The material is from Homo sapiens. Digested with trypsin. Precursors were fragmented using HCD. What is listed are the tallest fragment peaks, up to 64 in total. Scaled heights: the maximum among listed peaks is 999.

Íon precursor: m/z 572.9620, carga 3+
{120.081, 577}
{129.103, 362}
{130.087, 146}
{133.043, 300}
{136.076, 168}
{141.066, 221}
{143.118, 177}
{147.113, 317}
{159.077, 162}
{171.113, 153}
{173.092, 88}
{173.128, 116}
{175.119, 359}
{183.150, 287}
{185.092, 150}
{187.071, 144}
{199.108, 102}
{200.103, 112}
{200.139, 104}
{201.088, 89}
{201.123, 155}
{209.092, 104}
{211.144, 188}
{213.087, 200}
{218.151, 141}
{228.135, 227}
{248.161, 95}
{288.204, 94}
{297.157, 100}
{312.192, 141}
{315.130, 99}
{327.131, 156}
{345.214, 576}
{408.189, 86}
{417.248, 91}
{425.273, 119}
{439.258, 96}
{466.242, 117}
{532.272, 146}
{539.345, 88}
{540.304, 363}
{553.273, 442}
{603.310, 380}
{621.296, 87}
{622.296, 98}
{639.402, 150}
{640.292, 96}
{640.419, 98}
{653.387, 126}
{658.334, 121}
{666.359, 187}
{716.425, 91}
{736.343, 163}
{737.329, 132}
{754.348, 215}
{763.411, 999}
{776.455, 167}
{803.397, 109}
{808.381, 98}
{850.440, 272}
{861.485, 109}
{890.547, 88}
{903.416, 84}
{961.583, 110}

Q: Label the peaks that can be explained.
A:
175.119  y1+
466.242  y4+
553.273  y5+
666.359  y6+
763.411  y7+
850.440  y8+
297.157  b3+
754.348  b7+
209.092  b2-NH3+
408.189  b4-NH3+
622.296  b6-H2O+
736.343  b7-H2O+
737.329  b7-NH3+
120.081  F immonium

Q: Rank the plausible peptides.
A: QPAQSQNLSPLSGFSR
Conf.: 0.99

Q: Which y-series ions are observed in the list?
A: y1, y4, y5, y6, y7 and y8.

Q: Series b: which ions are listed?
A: b3 and b7.